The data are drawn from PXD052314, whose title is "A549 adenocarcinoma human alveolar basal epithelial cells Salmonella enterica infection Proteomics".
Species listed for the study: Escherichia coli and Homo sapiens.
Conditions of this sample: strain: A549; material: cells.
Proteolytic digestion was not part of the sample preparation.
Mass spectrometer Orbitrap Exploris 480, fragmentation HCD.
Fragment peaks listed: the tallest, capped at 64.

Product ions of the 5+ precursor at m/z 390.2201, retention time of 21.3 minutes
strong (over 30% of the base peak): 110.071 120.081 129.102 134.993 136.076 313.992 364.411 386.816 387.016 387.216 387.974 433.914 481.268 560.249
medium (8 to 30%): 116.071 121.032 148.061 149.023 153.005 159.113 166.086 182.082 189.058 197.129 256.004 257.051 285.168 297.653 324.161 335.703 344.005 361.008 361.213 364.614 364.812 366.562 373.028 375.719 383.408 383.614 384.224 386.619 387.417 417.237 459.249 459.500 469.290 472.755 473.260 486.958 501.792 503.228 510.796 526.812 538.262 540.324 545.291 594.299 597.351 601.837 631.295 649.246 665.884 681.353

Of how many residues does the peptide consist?
15 residues in total.

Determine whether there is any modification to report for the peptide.
None to report.

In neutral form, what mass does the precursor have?
Multiplying (m/z − 1.00728) by 5 gives a neutral mass of 1946.064 Da.

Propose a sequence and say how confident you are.
  RQCTKKLQQYPRLRE 99%

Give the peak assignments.
136.076 = imm Y, 386.816 = precursor-NH3^5+, 387.016 = precursor-NH3^5+ 13C, 387.216 = precursor-NH3^5+ 13C2, 481.268 = y7^2+, 601.837 = y9^2+, 665.884 = y10^2+, 417.237 = y6^2+, 335.703 = y5^2+, 285.168 = b2, 387.417 = precursor-NH3^5+ 13C3, 545.291 = y8^2+, 486.958 = y11^3+, 473.260 = y7-NH3^2+ 13C, 472.755 = y7-NH3^2+, 386.619 = precursor-H2O^5+, 148.061 = y1